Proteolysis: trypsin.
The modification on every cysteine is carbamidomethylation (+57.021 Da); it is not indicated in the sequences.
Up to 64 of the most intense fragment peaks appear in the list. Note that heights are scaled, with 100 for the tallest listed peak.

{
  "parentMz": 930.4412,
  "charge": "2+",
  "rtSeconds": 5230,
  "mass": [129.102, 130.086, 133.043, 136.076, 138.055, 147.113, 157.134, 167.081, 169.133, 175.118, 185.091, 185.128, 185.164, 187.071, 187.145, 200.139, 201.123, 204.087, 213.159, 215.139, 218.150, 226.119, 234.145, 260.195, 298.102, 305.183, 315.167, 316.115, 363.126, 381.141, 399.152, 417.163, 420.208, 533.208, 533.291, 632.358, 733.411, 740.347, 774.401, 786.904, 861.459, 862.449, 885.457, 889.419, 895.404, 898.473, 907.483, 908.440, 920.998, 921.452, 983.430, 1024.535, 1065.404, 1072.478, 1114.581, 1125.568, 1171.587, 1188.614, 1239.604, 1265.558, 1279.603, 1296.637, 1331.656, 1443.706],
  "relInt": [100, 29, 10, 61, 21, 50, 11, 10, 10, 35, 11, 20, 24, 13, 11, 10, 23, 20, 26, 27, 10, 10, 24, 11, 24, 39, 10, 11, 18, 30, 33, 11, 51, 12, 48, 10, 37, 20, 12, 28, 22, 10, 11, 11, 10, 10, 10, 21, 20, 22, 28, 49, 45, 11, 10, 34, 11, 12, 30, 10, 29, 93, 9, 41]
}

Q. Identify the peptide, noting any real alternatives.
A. EGETFGNTYQTVIDASK (firm, 99%)

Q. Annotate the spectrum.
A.
y1: 147.113
y2: 234.145
y3: 305.183
y4: 420.208
y5: 533.291
y6: 632.358
y7: 733.411
y8: 861.459
y9: 1024.535
y10: 1125.568
y11: 1239.604
y12: 1296.637
y13: 1443.706
b2: 187.071
b3: 316.115
b4: 417.163
y1-H2O: 129.102
y1-NH3: 130.086
y12-NH3: 1279.603
b3-H2O: 298.102
b4-H2O: 399.152
int. VI-CO: 185.164
int. TV: 201.123
int. VI: 213.159
Y immonium: 136.076

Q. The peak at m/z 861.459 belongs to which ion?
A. mz=861.459; ion=y8; description=the last 8 residues (QTVIDASK), charge 1+

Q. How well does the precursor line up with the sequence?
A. The calculated value is m/z 930.4365, and the resulting error is +5.0 ppm.